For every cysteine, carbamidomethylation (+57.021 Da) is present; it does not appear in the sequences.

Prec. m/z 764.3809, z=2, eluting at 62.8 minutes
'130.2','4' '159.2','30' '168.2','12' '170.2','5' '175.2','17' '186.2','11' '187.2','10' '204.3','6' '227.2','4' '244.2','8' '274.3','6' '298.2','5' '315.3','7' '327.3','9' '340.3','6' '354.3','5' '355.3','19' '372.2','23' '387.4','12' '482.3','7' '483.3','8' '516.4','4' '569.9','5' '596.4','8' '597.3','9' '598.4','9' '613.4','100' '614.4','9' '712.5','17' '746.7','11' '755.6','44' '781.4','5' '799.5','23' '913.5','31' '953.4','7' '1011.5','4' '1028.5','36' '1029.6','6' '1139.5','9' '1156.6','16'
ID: QGWQDNSVPELVR (prob. 99%)
Precursor error: -0.3 ppm; Share of listed intensity explained: 84%; Bond coverage: 11 of 12; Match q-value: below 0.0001; Protein match: Putative tail sheath protein (SPN3US_0256, G5DEZ9); Position in protein: 15-27; Organism: Salmonella phage; Order not shown by the fragments: Q1-G2
What each peak is: 159.2 is immonium W; 168.2 is b_2-H2O; 175.2 is y_1; 186.2 is b_2; 274.3 is y_2; 354.3 is b_3-H2O; 355.3 is b_3-NH3; 372.2 is b_3; 387.4 is y_3; 482.3 is b_4-H2O; 483.3 is b_4-NH3; 516.4 is y_4; 569.9 is y_10-H2O^2+; 596.4 is y_5-NH3; 597.3 is b_5-H2O; 613.4 is y_5; 614.4 is y_5 13C; 712.5 is y_6; 755.6 is parent-H2O^2+; 781.4 is y_7-H2O; 799.5 is y_7; 913.5 is y_8; 1011.5 is y_9-NH3; 1028.5 is y_9; 1029.6 is y_9 13C; 1139.5 is y_10-NH3; 1156.6 is y_10

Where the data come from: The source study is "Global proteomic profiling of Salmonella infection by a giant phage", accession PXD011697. The sample originates from Salmonella phage SPN3US. The proteins underwent trypsin digestion. Data acquired on Orbitrap Fusion Lumos. Fragment tolerance: 0.5 m/z.